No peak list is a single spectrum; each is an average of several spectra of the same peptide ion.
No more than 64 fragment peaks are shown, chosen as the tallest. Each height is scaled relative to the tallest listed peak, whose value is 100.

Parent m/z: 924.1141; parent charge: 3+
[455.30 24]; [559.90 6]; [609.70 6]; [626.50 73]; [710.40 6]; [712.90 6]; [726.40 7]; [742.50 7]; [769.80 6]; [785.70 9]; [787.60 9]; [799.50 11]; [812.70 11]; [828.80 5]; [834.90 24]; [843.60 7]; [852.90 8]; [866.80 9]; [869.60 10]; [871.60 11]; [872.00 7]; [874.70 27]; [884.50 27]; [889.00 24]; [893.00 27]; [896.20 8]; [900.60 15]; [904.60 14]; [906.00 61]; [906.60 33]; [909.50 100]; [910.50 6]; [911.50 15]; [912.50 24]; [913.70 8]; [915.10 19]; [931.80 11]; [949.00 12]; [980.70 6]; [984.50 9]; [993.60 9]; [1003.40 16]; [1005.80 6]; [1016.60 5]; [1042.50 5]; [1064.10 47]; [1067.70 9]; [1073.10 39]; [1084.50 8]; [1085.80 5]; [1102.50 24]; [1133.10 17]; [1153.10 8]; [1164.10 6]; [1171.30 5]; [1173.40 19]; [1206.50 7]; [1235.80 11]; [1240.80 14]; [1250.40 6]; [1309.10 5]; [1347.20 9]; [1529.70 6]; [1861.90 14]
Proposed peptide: NEDFPSLAEVANQNSSSAPSVPVSAPR
ID confidence: 99%
Elemental formula: C117H184N34O44
Peaks accounted for: 455.30 y9(2+); 626.50 y6; 742.50 y15(2+); 799.50 y16(2+); 812.70 y8; 834.90 y17(2+); 843.60 b16-H2O(2+); 884.50 y18(2+); 896.20 b17(2+); 909.50 y9; 910.50 y9+i; 931.80 b18(2+); 949.00 y19(2+); 980.70 y10; 984.50 y20(2+); 1003.40 b9; 1064.10 b21-H2O(2+); 1067.70 y11; 1073.10 b21(2+); 1102.50 b10; 1133.10 y23(2+); 1171.30 b23(2+); 1173.40 b11; 1250.40 b25(2+); 1529.70 b14; 1861.90 b18

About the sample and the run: Source organism: Schizosaccharomyces pombe. Which fragmentation method? CID. Low-resolution MS/MS; allow 0.5 m/z on fragment masses.